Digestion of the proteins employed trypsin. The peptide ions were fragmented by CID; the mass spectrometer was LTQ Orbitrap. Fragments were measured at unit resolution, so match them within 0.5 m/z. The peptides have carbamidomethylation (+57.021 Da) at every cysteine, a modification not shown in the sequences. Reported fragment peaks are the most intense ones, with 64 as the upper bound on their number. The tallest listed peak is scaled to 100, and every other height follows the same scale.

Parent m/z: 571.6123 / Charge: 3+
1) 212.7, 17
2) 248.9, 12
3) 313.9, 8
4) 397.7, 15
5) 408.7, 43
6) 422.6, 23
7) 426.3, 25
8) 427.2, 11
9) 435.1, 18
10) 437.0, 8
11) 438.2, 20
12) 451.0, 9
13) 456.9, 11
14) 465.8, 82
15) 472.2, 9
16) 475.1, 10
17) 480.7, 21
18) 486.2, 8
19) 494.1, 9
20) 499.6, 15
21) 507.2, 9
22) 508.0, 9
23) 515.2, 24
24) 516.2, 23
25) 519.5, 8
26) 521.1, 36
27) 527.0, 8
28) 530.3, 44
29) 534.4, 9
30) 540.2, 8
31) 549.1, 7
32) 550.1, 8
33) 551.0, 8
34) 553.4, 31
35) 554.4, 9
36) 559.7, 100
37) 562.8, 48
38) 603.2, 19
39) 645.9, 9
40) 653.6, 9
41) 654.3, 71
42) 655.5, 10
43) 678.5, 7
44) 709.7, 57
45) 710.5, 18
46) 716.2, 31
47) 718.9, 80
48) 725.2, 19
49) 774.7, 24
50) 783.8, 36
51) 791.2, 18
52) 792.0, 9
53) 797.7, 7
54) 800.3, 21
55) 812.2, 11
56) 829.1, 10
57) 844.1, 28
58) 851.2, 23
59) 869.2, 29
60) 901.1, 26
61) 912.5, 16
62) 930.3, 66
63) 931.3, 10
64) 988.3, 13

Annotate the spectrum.
y3 +YQK 438.2, y5 +SE 654.3, y6 +A 725.2, y7 +S 812.2, y8 +G 869.2, y8^2 435.1, y12^2 718.9, y13^2 +Y 800.3, b6 844.1, b6^2 422.6, b7 +G 901.1, b7^2 451.0, b8 +S 988.3, b9^2 +A 530.3, b13^2 783.8, y4-H2O 549.1, y4-NH3 550.1, b9-H2O^2 521.1, a2 248.9, y5 M+1 655.5

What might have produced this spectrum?
LYKEYFGSASEYQK
Match confidence: 99%
Alternatives: -

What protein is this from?
GMP reductase (guaC, A0A2T5IK28), residues 249 to 262.